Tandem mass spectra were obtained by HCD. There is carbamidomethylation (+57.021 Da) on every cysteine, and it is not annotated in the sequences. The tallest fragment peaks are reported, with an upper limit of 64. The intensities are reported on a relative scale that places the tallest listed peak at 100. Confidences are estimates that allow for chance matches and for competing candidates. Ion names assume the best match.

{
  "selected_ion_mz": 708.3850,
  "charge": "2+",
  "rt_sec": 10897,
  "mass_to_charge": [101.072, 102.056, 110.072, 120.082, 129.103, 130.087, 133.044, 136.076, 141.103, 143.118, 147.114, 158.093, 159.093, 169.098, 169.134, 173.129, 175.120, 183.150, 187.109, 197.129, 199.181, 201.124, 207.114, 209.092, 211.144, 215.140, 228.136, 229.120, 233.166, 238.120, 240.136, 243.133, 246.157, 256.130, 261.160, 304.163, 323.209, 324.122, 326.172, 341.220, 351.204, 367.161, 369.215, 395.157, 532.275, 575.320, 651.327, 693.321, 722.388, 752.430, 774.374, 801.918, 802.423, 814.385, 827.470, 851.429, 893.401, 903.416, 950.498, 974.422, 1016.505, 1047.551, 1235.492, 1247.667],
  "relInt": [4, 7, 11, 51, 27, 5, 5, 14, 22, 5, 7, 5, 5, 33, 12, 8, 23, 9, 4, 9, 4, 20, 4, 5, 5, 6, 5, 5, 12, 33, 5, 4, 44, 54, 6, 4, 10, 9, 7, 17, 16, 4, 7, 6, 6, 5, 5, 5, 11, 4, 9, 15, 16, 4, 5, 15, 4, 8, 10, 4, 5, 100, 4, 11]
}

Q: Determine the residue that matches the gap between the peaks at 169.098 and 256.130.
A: It works out to 87.032, which fits serine (S) (residue mass 87.032).

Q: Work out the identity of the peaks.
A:
- 175.120: y1
- 246.157: y2
- 575.320: y5
- 722.388: y6
- 851.429: y7
- 950.498: y8
- 1047.551: y9
- 1247.667: y11
- 169.098: b2
- 256.130: b3
- 369.215: b4
- 158.093: y1-17
- 238.120: b3-18
- 351.204: b4-18
- 141.103: a2
- 228.136: a3
- 341.220: a4
- 169.134: int. PV-28
- 173.129: int. SL-28
- 183.150: int. LP-28
- 197.129: int. PV
- 201.124: int. SL
- 211.144: int. LP
- 215.140: int. TI
- 229.120: int. VE
- 326.172: int. PVE
- 102.056: immonium E
- 120.082: immonium F

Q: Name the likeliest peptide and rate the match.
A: PASLPVEFTIDAR, 0.99

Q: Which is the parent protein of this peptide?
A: Filamin-C (FLNC, Q14315), residues 1555 to 1567.

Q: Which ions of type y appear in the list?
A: y1, y2, y5, y6, y7, y8, y9 and y11.

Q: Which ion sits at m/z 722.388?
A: Ion: y6. m/z: 722.388. Corresponds to the last 6 residues (FTIDAR), charge 1+.